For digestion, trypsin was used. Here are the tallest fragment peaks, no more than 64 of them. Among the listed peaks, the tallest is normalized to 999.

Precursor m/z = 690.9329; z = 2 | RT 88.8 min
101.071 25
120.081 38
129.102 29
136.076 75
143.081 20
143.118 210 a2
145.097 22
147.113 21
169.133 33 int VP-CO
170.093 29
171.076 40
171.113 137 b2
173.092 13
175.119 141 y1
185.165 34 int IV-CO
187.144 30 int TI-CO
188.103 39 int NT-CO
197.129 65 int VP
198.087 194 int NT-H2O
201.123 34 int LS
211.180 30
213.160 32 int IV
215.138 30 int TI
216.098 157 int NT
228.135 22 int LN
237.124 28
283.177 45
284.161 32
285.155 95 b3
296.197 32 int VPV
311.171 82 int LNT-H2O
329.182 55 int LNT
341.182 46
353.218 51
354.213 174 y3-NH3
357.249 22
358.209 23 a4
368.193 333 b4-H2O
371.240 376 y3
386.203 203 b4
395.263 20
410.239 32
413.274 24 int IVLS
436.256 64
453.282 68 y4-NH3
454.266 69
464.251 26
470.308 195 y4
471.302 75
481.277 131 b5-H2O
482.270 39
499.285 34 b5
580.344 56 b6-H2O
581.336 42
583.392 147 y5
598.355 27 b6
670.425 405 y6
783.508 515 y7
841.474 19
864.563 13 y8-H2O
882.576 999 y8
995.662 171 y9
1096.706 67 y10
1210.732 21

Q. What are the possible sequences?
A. GLNTIVLSLVPVR (prob. 99%)